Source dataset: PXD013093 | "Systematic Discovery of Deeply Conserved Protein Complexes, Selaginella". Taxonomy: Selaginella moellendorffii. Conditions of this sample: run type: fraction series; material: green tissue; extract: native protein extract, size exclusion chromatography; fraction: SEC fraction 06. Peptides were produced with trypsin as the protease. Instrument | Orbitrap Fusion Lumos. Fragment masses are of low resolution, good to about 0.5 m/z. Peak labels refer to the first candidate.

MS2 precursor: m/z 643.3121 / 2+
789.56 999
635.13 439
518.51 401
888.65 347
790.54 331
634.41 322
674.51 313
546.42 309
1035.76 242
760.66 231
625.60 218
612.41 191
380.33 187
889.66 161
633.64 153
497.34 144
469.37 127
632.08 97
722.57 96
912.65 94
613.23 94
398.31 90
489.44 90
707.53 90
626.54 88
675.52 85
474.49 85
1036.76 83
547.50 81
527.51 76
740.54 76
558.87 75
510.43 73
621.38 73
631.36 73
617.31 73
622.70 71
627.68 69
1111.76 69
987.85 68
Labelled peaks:
789.56 y7
518.51 y9(2+)
888.65 y8
790.54 y7 isotope
634.41 precursor-H2O(2+)
674.51 y6
546.42 y5
1035.76 y9
612.41 b5
380.33 b3-H2O
889.66 y8 isotope
497.34 b4
469.37 a4
613.23 b5 isotope
398.31 b3
489.44 y4
675.52 y6 isotope
1036.76 y9 isotope
547.50 y5 isotope
740.54 b6
1111.76 b10
Potential peptides:
1. YSFVDQGSNLR, 99%
Chemical formula: C56H84N16O19
Mass error: -0.2 ppm
Explained intensity: 68%
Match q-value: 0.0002
Precursor neutral mass: 1284.610 Da
Residues whose order the peaks leave open: Y1-S2, S8-L10